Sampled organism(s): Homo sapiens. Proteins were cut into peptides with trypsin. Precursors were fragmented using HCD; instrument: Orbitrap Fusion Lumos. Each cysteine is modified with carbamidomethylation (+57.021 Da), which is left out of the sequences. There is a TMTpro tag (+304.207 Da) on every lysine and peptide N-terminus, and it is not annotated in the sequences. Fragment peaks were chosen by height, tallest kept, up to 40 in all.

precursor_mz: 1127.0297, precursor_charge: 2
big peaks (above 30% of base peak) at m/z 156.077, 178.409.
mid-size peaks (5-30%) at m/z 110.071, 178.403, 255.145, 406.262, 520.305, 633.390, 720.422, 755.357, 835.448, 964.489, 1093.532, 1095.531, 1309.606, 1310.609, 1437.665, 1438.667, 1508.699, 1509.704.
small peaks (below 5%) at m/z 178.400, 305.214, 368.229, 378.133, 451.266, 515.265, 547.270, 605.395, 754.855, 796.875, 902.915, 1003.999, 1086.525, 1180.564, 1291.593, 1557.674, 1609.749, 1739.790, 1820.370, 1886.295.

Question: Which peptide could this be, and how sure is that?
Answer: TNISDEESEQATEM[Oxidation]LVH
Probability: 99%
Close rivals: none close

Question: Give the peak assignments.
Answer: imm. H at 110.071 | y1 at 156.077 | y2 at 255.145 | whole tag at 305.214 | y3 at 368.229 | internal-TEM[Oxidation] at 378.133 | b1 at 406.262 | y4-CH4SO at 451.266 | y4 at 515.265 | b2 at 520.305 | a3 at 605.395 | b3 at 633.390 | b4 at 720.422 | b5 at 835.448 | b6 at 964.489 | b7 at 1093.532 | b8 at 1180.564 | b9-H2O at 1291.593 | b9 at 1309.606 | b9 isotope at 1310.609 | b10 at 1437.665 | b10 isotope at 1438.667 | b11 at 1508.699 | b11 isotope at 1509.704 | b12 at 1609.749

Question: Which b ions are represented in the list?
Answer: b1, b2, b3, b4, b5, b6, b7, b8, b9, b10, b11 and b12.

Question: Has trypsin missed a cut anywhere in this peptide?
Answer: Zero.

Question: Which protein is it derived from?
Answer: Vinculin (VCL, P18206), residues 1077 to 1093.